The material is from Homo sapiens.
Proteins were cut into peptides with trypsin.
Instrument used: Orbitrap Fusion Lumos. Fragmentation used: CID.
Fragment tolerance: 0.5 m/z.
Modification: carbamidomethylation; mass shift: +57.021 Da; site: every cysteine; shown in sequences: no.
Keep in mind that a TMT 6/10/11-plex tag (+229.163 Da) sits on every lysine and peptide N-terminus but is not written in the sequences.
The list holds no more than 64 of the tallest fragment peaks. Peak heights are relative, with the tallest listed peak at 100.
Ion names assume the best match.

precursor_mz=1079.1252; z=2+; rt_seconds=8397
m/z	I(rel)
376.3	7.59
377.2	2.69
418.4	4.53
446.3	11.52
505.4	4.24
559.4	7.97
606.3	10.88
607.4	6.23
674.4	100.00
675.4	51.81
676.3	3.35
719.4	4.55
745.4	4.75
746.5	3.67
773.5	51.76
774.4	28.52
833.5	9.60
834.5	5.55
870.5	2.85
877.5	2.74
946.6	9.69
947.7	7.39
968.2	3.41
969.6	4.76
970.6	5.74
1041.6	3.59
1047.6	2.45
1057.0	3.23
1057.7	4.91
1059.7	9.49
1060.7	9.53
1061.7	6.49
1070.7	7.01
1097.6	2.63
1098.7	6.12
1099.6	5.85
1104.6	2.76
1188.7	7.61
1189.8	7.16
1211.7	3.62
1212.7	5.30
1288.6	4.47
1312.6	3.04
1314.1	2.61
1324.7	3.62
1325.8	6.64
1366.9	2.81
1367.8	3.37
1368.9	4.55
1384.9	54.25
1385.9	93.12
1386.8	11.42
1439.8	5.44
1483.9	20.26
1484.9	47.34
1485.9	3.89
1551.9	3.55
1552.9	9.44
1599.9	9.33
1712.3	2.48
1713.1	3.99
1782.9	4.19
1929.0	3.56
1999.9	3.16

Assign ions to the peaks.
y1 +K 376.3, y2 +E 505.4, y3 +T 606.3, y4 +I 719.4, y5 +N 833.5, y6 +L 946.6, y7 +I 1059.7, y8 +E 1188.7, y10 +PV 1384.9, y11 +V 1483.9, b2 +SE 446.3, b3 +L 559.4, b4 +D 674.4, b5 +V 773.5, b6 +P 870.5, b7 +V 969.6, b8 +E 1098.7, b9 +I 1211.7, b10 +L 1324.7, b12 +NI 1551.9, y7-18 1041.6, y10-18 1366.9, y10-17 1367.8, a2 418.4, a5 745.4, y1 isotope 377.2, b4 isotope 675.4, b5 isotope 774.4, y5 isotope 834.5, y6 isotope 947.7, y8 isotope 1189.8

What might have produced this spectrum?
1. SELDVPVEILNITEK, probability 0.99

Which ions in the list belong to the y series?
y1, y2, y3, y4, y5, y6, y7, y8, y10 and y11.